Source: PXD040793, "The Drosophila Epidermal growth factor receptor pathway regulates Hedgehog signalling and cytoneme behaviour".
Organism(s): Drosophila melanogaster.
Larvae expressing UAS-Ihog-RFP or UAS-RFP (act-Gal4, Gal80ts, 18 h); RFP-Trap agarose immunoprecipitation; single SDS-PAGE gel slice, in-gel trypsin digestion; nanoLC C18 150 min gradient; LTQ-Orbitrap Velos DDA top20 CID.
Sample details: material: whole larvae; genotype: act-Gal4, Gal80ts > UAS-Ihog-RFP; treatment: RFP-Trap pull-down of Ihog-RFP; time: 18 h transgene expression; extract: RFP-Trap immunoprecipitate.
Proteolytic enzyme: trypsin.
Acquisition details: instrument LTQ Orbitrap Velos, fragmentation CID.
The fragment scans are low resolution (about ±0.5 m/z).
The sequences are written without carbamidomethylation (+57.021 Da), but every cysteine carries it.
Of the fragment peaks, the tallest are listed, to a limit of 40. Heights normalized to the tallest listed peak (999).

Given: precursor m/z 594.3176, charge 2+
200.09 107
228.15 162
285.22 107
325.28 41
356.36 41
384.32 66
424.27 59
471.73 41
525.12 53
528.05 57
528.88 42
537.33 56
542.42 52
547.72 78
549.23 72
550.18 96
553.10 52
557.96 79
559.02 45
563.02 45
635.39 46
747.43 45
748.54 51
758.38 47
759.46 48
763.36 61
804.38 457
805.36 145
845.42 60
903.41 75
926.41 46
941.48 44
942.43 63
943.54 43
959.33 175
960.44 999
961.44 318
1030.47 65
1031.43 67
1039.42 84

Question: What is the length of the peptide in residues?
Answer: 12 residues.

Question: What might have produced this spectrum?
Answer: NIGVGSDIGDLK (99%)

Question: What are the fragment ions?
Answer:
| m/z | ion |
|---|---|
| 200.09 | a2 |
| 228.15 | b2 |
| 285.22 | b3 |
| 384.32 | b4 |
| 424.27 | b5-NH3 |
| 537.33 | y11^2 |
| 747.43 | y7 |
| 804.38 | y8 |
| 805.36 | y8+i |
| 903.41 | y9 |
| 942.43 | y10-H2O |
| 960.44 | y10 |
| 961.44 | y10+i |

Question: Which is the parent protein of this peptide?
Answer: non-specific serine/threonine protein kinase (GckIII, Q8IGS1), residues 585 to 596.

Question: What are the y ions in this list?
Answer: y7, y8, y9, y10 and y11.